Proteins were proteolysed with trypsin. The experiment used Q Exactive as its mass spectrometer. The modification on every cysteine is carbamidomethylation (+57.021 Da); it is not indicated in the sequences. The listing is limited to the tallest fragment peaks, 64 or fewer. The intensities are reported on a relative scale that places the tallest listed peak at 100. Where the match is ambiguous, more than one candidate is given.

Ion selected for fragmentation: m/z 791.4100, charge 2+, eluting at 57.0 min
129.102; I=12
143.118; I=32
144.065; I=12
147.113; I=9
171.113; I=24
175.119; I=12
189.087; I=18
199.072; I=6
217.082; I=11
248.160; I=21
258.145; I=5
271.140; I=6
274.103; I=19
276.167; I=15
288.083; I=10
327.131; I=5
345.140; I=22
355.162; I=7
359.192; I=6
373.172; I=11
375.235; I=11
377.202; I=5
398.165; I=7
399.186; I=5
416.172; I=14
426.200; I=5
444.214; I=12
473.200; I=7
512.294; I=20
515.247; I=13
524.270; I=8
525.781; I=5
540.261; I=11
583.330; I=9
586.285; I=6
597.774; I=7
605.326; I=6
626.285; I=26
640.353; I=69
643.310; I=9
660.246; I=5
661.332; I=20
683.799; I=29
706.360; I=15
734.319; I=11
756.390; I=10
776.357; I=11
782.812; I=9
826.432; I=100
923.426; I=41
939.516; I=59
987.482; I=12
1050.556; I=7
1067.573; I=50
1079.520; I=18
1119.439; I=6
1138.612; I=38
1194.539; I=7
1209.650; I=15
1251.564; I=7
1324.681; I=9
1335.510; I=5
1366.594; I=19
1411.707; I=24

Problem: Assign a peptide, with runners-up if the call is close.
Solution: AVSDAAQLWGAHVTR
Estimated probability: 0.99
Not ruled out: n/a

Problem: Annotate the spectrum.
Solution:
a2: 143.118
b2: 171.113
y1: 175.119
b3: 258.145
internal AAQ: 271.140
internal SDA: 274.103
y2: 276.167
internal SDAA: 345.140
b4-H2O: 355.162
b4: 373.172
y3: 375.235
b5-H2O: 426.200
b5: 444.214
y4: 512.294
b6: 515.247
y9-NH3^2: 525.781
y5: 583.330
y11^2: 605.326
y6: 640.353
b7: 643.310
y13^2: 706.360
b8: 756.390
y7: 826.432
y8: 939.516
y9-NH3: 1050.556
y9: 1067.573
y10: 1138.612
y11: 1209.650
y12: 1324.681
y13: 1411.707

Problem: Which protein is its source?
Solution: Paraslipin (F7D13_10315, A0ABX6EHY8, Methylocystis rosea), residues 172 to 186 (shared; other genes: 1).